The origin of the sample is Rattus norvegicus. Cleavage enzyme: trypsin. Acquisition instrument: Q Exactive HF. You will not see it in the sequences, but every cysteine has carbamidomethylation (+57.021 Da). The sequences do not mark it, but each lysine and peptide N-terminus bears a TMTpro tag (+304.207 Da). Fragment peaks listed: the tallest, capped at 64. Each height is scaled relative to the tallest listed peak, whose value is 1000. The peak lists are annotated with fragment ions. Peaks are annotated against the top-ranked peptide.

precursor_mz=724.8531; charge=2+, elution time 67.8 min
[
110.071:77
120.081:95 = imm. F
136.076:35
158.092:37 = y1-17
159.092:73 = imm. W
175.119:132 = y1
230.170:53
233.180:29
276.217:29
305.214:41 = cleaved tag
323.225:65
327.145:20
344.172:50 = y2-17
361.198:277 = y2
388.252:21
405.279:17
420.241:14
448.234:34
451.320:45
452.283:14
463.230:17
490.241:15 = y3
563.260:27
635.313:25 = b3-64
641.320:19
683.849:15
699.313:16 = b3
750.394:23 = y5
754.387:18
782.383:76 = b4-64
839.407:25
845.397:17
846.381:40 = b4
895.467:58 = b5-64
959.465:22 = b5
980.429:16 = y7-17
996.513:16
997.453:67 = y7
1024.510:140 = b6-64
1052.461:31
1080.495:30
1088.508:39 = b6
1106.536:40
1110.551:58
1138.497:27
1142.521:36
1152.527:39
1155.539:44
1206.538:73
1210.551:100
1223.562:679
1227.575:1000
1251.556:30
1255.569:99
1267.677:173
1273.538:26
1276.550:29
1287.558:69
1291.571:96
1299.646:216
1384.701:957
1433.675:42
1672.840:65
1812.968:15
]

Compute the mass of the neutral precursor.
Multiplying (m/z − 1.00728) by 2 gives a neutral mass of 1447.692 Da.

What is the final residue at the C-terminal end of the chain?
Arginine, written R.

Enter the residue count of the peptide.
It contains 8 residues.

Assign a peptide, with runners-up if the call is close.
M[Oxidation]CSFLEWR
Match confidence: 99%
Close rivals: n/a

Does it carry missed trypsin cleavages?
No site was missed.

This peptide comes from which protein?
Adaptor related protein complex 1 subunit sigma 1 (Ap1s1, A0ABK0LEE5), residues 45 to 52 (shared; other genes: 2).

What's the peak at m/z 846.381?
m/z 846.381 is assigned as b4, that is, the first 4 residues (MCSF), charge 1+.

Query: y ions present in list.
y1, y2, y3, y5 and y7.